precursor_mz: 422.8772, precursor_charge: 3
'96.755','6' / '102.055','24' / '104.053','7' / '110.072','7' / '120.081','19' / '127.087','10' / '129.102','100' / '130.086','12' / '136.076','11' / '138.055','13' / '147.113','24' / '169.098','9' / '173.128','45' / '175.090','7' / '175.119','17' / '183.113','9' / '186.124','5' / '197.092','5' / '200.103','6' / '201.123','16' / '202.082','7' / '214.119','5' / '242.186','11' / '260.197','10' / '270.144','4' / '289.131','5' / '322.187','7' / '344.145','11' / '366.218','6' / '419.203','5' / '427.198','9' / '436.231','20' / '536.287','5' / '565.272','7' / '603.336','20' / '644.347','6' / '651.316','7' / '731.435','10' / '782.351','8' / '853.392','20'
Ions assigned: 147.113 y1 +K; 536.287 y4 +TC(cam)K; 651.316 y5 +D; 782.351 y6 +M; 853.392 y7 +A; 427.198 y7^2; 214.119 b2 +VN; 129.102 y1-H2O; 130.086 y1-NH3; 197.092 b2-NH3; 186.124 a2; 104.053 immonium M
ID: VNSIAMDTC(cam)KK
Posterior probability: 0.99
PTMs: carbamidomethylation on C9
Molecular formula: C51H91N15O18S2
Error: -0.8 ppm
Share of listed intensity explained: 39%
Bond coverage: 6 of 10
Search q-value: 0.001
Source protein: C-CAP/cofactor C-like domain-containing protein (TRIADDRAFT_63338, B3S128)
Protein positions: 330-340
Neutral mass: 1265.610 Da

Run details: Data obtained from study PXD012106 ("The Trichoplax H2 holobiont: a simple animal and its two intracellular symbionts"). In terms of species, the sample is from Trichoplax sp. H2. Cleavage enzyme: trypsin. The fragmentation method was HCD, and the measurements were made on Q Exactive.